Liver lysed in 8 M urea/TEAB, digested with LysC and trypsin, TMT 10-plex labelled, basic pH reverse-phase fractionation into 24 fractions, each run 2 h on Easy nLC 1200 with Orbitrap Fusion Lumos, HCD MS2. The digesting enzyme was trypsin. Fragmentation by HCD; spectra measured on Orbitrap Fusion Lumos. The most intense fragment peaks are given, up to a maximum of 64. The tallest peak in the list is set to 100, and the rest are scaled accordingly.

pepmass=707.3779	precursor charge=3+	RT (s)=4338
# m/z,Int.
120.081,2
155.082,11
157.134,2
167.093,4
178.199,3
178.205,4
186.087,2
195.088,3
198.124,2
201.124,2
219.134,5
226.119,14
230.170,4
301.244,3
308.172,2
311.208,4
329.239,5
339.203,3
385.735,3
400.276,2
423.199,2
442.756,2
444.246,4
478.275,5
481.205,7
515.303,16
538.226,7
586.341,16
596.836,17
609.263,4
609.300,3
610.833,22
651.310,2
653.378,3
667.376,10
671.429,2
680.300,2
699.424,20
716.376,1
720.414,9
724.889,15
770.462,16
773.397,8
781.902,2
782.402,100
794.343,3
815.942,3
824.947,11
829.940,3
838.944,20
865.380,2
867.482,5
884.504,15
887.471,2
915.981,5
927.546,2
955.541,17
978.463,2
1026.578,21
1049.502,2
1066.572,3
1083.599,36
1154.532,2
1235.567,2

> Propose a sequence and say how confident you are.
(tmt)-VADALANAAGHLDDLPGALS 99%

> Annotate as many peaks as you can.
internal PG 155.082; internal GH-CO 167.093; internal AN 186.087; internal GH 195.088; y(2)-H2O 201.124; y(2) 219.134; internal PGA 226.119; cleaved tag 230.170; a(1) 301.244; internal GHL 308.172; b(1) 329.239; internal LPGA 339.203; b(2) 400.276; internal GHLD 423.199; y(5) 444.246; internal HLDD 481.205; b(3) 515.303; b(4) 586.341; b(11)^2+ 610.833; b(12)^2+ 667.376; a(5) 671.429; b(5) 699.424; b(13)-NH3^2+ 716.376; b(13)^2+ 724.889; b(6) 770.462; b(14)-H2O^2+ 773.397; b(14)^2+ 782.402; b(15)-H2O^2+ 829.940; b(15)^2+ 838.944; b(7)-NH3 867.482; b(7) 884.504; b(16)^2+ 887.471; b(17)^2+ 915.981; a(8) 927.546; b(8) 955.541; b(9) 1026.578; b(10)-NH3 1066.572; b(10) 1083.599

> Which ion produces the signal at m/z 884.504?
For m/z 884.504, the assignment is b(7): the first 7 residues (VADALAN), charge 1+.

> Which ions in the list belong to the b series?
b1, b2, b3, b4, b5, b6, b7, b8, b9, b10, b11, b12, b13, b14, b15, b16 and b17.

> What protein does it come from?
Alpha globin 1 (Hba-a1, Q91VB8), residues 63 to 82; it is shared, with other genes numbering 5.